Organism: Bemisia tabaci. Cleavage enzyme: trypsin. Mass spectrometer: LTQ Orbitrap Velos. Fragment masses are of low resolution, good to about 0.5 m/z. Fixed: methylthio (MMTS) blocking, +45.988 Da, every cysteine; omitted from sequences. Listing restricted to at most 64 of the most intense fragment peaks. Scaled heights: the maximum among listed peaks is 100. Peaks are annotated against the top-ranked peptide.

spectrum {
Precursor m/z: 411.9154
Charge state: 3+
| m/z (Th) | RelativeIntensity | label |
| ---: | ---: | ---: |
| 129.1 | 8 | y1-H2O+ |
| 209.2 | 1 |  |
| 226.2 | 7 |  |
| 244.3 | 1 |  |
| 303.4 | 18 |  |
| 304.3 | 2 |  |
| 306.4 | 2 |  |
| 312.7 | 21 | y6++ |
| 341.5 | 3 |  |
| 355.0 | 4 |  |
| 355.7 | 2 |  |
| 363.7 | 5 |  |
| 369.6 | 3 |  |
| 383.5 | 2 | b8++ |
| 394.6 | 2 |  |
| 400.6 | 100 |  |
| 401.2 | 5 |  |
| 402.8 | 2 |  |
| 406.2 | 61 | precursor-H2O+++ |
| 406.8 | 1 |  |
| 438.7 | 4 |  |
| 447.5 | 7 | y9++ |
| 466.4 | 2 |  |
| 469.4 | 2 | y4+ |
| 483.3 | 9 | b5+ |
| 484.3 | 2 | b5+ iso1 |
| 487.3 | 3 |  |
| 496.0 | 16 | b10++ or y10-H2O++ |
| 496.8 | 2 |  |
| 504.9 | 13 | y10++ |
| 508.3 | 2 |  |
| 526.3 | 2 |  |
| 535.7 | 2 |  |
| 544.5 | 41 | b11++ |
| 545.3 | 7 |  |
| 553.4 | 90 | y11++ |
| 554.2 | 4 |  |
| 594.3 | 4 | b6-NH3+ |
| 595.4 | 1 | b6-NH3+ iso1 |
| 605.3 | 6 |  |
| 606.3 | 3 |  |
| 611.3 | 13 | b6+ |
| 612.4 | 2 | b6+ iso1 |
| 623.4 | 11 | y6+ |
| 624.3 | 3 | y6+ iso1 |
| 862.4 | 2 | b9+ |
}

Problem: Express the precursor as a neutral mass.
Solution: 1232.724 Da, which is the difference m/z − 1.00728 multiplied by 3.

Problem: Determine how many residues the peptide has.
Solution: 12 amino acid residues.

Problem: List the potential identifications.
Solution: KPDAAKPGPKPK
How sure: 99%
Runners-up: none in contention

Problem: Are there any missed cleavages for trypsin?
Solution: No missed cleavages.

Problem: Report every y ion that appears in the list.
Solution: y4, y6, y9, y10 and y11.

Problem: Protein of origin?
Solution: Hyaluronan/mRNA-binding protein domain-containing protein (BEMITA_LOCUS2887, A0A9P0EXT2), residues 78 to 89.

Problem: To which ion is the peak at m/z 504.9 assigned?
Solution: The peak at m/z 504.9 belongs to y10++, i.e. the last 10 residues (DAAKPGPKPK), charge 2+.